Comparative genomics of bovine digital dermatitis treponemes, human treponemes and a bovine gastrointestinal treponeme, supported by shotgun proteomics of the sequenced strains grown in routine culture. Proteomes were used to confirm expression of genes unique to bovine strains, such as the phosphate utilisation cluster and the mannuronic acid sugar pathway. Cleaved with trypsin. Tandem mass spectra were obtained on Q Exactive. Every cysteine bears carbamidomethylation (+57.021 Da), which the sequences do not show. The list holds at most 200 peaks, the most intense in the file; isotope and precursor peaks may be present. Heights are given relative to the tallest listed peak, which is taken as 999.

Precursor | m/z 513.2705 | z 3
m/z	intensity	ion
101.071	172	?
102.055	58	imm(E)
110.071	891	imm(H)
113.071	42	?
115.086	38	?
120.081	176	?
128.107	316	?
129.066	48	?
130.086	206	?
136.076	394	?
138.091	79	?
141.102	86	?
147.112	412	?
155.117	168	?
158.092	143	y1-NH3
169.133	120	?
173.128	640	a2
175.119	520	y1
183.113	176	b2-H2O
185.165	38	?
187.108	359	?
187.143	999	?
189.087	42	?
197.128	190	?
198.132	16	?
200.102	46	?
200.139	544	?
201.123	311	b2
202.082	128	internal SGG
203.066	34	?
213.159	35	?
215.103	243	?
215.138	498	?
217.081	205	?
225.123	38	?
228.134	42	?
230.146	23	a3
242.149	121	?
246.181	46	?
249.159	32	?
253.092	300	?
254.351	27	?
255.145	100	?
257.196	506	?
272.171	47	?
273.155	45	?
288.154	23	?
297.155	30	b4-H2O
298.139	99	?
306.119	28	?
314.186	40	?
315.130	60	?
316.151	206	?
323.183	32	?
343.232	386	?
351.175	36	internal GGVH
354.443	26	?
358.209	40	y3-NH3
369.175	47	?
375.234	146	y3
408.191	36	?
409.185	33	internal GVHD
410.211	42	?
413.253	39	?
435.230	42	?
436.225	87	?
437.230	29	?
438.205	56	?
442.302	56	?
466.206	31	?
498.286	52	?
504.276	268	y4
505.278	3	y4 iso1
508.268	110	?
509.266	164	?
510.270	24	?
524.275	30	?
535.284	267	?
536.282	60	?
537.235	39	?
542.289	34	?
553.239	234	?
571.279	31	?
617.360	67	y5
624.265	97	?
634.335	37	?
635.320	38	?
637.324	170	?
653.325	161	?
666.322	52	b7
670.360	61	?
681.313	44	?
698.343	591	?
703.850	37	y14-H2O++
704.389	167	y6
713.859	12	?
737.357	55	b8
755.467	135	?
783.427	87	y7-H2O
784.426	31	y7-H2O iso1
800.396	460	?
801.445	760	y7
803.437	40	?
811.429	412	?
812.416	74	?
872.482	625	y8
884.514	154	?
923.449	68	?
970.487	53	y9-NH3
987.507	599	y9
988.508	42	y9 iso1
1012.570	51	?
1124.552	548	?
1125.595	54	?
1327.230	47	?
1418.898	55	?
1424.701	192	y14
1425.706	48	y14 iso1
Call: LSGGVHDAPSLETVR
How sure: 99%
Formula: C65H108N20O23 | Backbone bonds with an ion: 10 of 14 | Protein: PDZ domain-containing protein (HMPREF9195_01421, A0AA87TGD0) | Protein positions: 149-163 | Measured neutral mass: 1536.790 Da | Order not fixed by the main ion series: G3-H6, T13-V14